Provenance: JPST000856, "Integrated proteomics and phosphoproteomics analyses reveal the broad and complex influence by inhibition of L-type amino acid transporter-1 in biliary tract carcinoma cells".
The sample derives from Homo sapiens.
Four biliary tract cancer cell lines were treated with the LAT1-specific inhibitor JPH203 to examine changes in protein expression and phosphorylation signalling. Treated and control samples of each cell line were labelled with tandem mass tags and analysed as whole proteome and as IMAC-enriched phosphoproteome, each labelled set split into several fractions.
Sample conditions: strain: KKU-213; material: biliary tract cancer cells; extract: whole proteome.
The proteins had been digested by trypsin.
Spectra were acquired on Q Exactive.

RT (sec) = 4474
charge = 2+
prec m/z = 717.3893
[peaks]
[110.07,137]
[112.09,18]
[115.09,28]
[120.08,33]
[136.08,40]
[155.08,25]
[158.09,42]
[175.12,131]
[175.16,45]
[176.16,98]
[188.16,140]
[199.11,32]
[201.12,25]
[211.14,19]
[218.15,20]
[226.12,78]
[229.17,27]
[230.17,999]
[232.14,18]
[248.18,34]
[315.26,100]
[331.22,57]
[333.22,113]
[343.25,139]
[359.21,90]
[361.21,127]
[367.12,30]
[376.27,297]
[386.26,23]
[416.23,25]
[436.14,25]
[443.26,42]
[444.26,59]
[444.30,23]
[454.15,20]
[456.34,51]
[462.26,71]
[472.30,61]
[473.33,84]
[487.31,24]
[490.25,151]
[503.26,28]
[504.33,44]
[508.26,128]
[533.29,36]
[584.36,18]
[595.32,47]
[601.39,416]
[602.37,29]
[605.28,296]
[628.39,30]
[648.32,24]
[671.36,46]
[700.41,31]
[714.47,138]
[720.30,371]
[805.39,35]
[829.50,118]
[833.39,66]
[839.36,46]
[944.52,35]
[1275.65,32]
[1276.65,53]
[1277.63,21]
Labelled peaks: internal LP (211.14), internal PQ (226.12), cleaved tag (230.17), a1 (333.22), b1 (361.21), y1 (376.27), a2 (462.26), y2-NH3 (487.31), b2 (490.25), y2 (504.33), y3-NH3 (584.36), y3 (601.39), b3 (605.28), y4 (714.47), b4 (720.30), a5 (805.39), y5 (829.50), b5 (833.39), y6 (944.52)
Ranked matches: {"[TMT6plex]-MEN[Deamidated]DLPQK[TMT6plex]": "very high"}
Modifications: a TMT 6/10/11-plex tag on the N-terminus, deamidation on N3 and a TMT 6/10/11-plex tag on K8
Molecular formula: C56[13C]8H106N12[15N]2O20S
Calculated mass: 1432.7638 Da
Precursor mass error: +0.2 ppm
Bond coverage: 7 of 7
From protein: Lymphocyte function-associated antigen 3 (CD58, P19256)
Protein's organism: Homo sapiens